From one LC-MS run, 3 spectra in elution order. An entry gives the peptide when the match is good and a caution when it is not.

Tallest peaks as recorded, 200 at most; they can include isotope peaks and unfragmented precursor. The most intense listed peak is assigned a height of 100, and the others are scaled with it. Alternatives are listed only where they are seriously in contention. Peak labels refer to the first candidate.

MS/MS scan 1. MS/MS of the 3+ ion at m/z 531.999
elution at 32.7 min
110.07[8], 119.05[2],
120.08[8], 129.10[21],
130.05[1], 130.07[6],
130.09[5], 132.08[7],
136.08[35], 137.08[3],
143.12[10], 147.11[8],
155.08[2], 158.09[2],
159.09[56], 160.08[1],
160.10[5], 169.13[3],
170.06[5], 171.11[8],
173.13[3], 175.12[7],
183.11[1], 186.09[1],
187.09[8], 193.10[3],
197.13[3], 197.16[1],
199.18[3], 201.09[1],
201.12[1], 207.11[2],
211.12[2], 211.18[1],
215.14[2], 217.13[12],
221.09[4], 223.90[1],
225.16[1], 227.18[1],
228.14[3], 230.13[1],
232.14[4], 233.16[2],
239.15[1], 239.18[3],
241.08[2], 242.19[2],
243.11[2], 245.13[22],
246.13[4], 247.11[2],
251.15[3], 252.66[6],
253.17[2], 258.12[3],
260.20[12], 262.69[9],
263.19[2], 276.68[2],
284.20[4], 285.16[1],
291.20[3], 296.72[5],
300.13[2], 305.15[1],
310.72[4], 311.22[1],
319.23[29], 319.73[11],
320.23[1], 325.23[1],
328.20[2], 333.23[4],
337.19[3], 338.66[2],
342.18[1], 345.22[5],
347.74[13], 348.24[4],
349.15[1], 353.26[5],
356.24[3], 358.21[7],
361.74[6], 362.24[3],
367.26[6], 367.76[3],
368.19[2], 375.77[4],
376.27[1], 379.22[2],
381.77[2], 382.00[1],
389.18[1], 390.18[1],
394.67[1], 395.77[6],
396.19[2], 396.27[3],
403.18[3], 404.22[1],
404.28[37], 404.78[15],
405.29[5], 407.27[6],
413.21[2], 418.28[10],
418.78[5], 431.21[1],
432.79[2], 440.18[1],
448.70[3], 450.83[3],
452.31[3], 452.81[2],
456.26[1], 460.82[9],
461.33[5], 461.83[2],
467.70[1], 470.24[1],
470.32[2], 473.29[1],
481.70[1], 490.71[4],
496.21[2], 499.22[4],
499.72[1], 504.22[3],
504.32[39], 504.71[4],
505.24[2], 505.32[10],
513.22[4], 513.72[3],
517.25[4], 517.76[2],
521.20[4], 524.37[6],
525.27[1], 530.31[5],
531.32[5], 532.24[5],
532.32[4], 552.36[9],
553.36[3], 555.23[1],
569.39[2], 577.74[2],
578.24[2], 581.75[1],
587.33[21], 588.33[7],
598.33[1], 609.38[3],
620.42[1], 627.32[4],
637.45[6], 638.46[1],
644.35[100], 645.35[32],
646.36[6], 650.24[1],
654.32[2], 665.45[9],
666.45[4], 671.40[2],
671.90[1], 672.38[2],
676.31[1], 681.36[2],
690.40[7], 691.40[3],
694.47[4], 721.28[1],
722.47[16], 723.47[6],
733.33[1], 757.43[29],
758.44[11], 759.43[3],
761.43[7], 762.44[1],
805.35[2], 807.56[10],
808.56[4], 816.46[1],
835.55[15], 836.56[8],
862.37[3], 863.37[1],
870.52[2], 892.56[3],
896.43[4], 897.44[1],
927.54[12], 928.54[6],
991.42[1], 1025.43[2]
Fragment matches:
- 158.09: y1-NH3
- 175.12: y1
- 211.12: b2-NH3
- 228.14: b2
- 232.14: y2
- 243.11: internal GGQ
- 276.68: b5^2
- 284.20: internal IGL
- 285.16: internal LGGG
- 300.13: internal GGGQ
- 325.23: internal KPV
- 328.20: y3-NH3
- 333.23: b6^2
- 345.22: y3
- 356.24: b3
- 361.74: b7^2
- 362.24: b7^2 iso1
- 379.22: y8^2
- 418.28: b8^2
- 418.78: b8^2 iso1
- 456.26: y4-NH3
- 473.29: y4
- 524.37: a5
- 530.31: y5
- 531.32: y5 iso1
- 532.32: y5 iso2
- 552.36: b5
- 553.36: b5 iso1
- 587.33: y6
- 588.33: y6 iso1
- 627.32: y7-NH3
- 637.45: a6
- 638.46: a6 iso1
- 644.35: y7
- 645.35: y7 iso1
- 646.36: y7 iso2
- 665.45: b6
- 666.45: b6 iso1
- 694.47: a7
- 722.47: b7
- 723.47: b7 iso1
- 757.43: y8
- 758.44: y8 iso1
- 759.43: y8 iso2
- 807.56: a8
- 808.56: a8 iso1
- 835.55: b8
- 836.56: b8 iso1
- 870.52: y9
- 927.54: y10
- 928.54: y10 iso1
Possible peptides: {"ARKPVIGLLGGGQLGR at M+2": "high"}

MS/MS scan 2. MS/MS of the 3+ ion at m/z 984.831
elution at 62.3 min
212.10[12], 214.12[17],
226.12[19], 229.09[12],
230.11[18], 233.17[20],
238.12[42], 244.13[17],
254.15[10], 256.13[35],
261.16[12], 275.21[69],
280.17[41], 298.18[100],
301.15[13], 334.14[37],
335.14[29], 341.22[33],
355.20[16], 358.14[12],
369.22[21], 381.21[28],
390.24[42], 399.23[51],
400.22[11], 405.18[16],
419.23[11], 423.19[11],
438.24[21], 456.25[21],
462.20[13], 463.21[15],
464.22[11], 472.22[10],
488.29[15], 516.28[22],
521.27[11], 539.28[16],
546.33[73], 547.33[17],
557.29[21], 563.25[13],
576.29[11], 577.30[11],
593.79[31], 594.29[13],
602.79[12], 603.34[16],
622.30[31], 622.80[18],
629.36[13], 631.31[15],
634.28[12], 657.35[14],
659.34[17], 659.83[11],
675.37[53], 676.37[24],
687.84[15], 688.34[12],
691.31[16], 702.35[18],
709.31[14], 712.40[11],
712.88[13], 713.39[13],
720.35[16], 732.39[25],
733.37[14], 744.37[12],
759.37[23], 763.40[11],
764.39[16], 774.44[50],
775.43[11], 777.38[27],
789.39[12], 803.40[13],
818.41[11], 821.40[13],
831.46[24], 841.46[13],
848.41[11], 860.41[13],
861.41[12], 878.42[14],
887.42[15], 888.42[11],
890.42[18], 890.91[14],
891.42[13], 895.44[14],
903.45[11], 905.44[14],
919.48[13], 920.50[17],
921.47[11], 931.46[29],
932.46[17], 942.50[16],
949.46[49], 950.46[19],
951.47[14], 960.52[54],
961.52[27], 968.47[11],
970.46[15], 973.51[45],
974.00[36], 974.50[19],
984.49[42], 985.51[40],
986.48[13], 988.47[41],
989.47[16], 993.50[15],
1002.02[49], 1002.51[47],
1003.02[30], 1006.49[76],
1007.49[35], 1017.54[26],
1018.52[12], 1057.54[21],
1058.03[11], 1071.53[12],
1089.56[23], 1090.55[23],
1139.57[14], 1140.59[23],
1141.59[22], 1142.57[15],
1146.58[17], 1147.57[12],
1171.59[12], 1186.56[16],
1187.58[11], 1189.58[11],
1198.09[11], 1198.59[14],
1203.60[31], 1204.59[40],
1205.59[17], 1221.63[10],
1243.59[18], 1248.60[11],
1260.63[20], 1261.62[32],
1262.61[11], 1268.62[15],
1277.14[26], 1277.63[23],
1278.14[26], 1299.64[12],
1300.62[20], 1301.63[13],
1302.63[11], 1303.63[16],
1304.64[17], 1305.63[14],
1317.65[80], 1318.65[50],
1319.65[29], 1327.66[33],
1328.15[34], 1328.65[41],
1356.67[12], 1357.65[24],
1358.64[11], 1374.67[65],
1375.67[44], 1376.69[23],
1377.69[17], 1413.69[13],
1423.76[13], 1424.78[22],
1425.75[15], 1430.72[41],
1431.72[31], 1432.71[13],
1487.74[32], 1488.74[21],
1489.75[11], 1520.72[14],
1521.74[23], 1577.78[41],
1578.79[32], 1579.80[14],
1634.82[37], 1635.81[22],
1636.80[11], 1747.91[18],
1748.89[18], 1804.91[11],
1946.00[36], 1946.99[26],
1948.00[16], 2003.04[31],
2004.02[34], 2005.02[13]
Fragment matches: none
Possible peptides: unassigned

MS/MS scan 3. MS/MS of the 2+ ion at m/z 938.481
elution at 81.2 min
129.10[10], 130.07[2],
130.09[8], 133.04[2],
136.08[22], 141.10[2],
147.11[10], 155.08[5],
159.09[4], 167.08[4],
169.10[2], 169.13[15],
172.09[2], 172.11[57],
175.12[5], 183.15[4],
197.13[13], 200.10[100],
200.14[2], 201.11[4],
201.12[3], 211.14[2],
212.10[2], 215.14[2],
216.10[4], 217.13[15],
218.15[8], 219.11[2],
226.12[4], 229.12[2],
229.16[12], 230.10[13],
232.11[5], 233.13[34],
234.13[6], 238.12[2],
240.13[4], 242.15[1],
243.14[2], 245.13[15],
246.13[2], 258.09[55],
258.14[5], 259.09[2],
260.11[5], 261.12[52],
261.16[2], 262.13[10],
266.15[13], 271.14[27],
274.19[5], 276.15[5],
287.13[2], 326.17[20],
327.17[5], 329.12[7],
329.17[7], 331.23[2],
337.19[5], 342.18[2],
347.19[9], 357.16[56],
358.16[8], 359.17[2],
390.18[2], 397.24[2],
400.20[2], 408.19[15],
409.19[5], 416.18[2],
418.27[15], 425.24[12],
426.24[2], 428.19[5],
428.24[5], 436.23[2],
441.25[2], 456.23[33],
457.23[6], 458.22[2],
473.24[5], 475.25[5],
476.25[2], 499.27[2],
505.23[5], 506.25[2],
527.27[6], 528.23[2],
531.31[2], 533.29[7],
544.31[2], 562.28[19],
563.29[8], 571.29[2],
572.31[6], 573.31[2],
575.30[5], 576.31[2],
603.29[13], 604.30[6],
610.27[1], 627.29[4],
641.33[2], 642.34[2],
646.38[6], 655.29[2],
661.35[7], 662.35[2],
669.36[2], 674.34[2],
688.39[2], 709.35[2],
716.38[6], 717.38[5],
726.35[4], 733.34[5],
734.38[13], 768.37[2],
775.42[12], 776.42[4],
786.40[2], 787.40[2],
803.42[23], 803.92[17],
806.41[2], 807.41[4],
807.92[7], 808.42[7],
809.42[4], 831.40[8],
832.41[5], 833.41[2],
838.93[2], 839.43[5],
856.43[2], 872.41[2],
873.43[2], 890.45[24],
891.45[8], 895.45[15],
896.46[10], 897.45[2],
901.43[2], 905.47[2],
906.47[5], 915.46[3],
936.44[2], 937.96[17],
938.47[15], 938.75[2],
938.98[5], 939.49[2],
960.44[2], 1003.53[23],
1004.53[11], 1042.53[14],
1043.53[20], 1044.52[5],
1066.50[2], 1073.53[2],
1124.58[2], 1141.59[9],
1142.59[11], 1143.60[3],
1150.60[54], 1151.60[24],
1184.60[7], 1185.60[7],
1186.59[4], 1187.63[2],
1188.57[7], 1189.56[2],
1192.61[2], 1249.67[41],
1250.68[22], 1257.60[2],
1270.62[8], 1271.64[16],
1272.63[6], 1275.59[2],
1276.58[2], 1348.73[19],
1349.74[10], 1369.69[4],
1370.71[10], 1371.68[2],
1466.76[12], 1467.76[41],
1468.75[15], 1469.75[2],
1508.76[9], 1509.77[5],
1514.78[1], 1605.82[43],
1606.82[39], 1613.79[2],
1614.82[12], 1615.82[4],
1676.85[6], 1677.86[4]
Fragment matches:
- 129.10: y1-H2O
- 130.09: y1-NH3
- 133.04: Imm-C(cam)
- 147.11: y1
- 172.11: a2
- 200.10: b2
- 201.11: b2 iso1
- 201.12: y2-NH3
- 218.15: y2
- 240.13: internal AAP
- 243.14: a3
- 271.14: b3
- 331.23: y3
- 357.16: internal PC(cam)V
- 358.16: internal LDE
- 418.27: y4
- 456.23: internal PC(cam)VV
- 457.23: internal PC(cam)VV iso1
- 505.23: internal FLDE
- 506.25: internal C(cam)VVF
- 528.23: b5
- 533.29: y5
- 627.29: b6
- 646.38: y6
- 716.38: internal PC(cam)VVFL
- 717.38: internal PC(cam)VVFL iso1
- 726.35: b7
- 775.42: y7
- 776.42: y7 iso1
- 803.42: y14^2
- 803.92: y14^2 iso1
- 838.93: y15^2
- 873.43: b8
- 890.45: y8
- 891.45: y8 iso1
- 938.47: p^2
- 938.98: p^2 iso1
- 1003.53: y9
- 1004.53: y9 iso1
- 1150.60: y10
- 1151.60: y10 iso1
- 1249.67: y11
- 1250.68: y11 iso1
- 1348.73: y12
- 1349.74: y12 iso1
- 1508.76: y13
- 1509.77: y13 iso1
- 1605.82: y14
- 1606.82: y14 iso1
- 1676.85: y15
- 1677.86: y15 iso1
Possible peptides: {"(cam)-AAAPC(cam)VVFLDELDSIAK": "medium"}

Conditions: Sample from Verticillium dahliae JR2. Mycelia grown 2 days in simulated xylem medium in light; GFP-trap pull-down; chloroform-methanol extraction; trypsin digestion with RapiGest; StageTip cleanup; LC-MS/MS on Q Exactive HF (HCD); MaxQuant/Perseus label-free analysis. The digesting enzyme was trypsin. Acquired on Q Exactive HF with HCD.